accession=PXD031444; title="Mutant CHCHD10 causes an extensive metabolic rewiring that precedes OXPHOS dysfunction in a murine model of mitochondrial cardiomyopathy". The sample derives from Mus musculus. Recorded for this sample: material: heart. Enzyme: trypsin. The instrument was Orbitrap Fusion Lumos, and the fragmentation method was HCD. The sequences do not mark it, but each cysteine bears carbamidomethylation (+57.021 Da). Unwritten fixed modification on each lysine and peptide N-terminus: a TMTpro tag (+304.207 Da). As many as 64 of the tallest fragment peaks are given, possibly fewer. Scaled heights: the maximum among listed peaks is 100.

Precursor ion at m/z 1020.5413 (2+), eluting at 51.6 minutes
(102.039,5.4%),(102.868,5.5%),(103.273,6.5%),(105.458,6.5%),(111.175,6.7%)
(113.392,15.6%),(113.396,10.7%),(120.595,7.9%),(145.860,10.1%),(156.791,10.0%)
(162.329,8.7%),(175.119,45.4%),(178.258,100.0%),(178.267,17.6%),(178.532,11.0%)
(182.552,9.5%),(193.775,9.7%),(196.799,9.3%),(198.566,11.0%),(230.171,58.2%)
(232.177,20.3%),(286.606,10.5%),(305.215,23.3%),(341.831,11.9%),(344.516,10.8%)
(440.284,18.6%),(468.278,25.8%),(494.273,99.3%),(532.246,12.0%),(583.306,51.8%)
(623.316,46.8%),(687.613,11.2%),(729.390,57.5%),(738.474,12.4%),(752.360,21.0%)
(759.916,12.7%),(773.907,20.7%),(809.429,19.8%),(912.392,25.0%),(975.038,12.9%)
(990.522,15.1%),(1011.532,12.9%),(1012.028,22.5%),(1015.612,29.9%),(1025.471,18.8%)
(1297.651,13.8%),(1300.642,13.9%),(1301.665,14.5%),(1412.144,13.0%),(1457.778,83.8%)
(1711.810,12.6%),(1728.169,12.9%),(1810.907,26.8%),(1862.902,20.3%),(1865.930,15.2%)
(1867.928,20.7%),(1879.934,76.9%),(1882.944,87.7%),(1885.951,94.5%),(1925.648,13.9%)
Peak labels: [(175.119, "y1"), (494.273, "y4"), (623.316, "y5"), (752.360, "y6"), (912.392, "y7"), (1025.471, "y8"), (1457.778, "y9"), (729.390, "y9++"), (468.278, "b1"), (583.306, "b2"), (1015.612, "b3"), (773.907, "b7++"), (809.429, "b8++"), (440.284, "a1"), (1011.532, "prec-H2O++"), (1012.028, "prec-NH3++"), (305.215, "intact tag")]
Potential peptides:
1) YDKICEEAFTR | 0.99
Mods: only the fixed ones
Molecular formula: C78[13C]14H144N18[15N]4O27S
Calculated mass: 2039.0643 Da
Bonds covered: 9 of 10
Protein's organism: Mus musculus
Observed mass: 2039.068 Da
Residues the ladder does not order: F9-T10